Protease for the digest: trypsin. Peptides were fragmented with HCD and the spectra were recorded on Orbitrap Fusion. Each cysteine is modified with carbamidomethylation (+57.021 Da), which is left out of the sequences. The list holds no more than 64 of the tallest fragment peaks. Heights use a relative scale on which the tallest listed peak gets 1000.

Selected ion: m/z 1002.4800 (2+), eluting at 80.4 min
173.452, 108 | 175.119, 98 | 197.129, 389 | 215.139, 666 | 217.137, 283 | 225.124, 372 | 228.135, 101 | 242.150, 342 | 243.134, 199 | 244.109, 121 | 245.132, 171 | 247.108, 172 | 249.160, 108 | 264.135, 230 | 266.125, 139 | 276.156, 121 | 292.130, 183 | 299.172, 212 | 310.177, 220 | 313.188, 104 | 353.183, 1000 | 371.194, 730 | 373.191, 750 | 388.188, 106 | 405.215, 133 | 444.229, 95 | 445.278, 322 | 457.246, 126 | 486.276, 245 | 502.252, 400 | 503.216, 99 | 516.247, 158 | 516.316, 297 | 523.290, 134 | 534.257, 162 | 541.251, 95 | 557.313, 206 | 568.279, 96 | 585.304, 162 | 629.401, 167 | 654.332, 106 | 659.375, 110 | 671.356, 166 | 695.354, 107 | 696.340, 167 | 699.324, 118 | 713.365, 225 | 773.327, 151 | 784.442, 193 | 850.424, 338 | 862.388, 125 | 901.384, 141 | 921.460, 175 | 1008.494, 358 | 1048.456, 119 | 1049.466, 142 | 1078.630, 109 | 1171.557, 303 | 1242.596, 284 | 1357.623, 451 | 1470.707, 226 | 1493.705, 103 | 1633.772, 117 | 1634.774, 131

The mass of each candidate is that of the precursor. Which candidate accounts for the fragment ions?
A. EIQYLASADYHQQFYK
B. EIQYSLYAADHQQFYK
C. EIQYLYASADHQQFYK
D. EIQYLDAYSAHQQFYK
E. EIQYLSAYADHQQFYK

It's D: EIQYLDAYSAHQQFYK. Per candidate, the matched b and y ions number 11 for A, 10 for B, 11 for C, 15 for D and 11 for E.

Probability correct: 99%
Fragment ions:
a(2): 215.139
b(2)-H2O: 225.124
int(IQ): 242.150
b(2): 243.134
int(QY-CO): 264.135
int(HQ): 266.125
int(QY): 292.130
y(2): 310.177
b(3)-H2O: 353.183
b(3): 371.194
int(IQY): 405.215
y(3): 457.246
b(4)-H2O: 516.247
b(4): 534.257
int(HQQF): 541.251
y(4)-NH3: 568.279
y(4): 585.304
y(5)-NH3: 696.340
y(5): 713.365
y(6): 850.424
y(7): 921.460
y(8): 1008.494
y(9): 1171.557
y(10): 1242.596
y(11): 1357.623
y(12): 1470.707
y(13): 1633.772
y(13) 13C: 1634.774